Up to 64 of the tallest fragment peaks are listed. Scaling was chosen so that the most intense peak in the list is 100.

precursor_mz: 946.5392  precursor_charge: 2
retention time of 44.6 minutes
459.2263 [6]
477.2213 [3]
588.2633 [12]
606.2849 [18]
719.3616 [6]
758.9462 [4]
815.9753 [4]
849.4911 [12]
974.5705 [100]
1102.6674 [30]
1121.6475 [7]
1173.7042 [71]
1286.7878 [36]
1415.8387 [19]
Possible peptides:
- FDITEIAKPYALELLR | fairly confident, 90%
Modified residues: none
Molecular formula: C89H142N20O25
Precursor error: +9.7 ppm
Matched intensity: 92%
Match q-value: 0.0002
Measured neutral mass: 1891.064 Da
Identified fragments: 459.2263 is b(4)-H2O; 588.2633 is b(5)-H2O; 606.2849 is b(5); 719.3616 is b(6); 758.9462 is y(13) 2+; 974.5705 is y(8); 1102.6674 is y(9); 1173.7042 is y(10); 1286.7878 is y(11); 1415.8387 is y(12)

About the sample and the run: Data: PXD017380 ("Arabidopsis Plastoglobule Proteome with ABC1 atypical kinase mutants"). The sample material stems from Arabidopsis thaliana. Sample conditions: strain: Col-0; time: 2.5 weeks growth; medium: soil, 16 hour photoperiod. Protease used: trypsin. Tandem mass spectra were obtained on Q Exactive.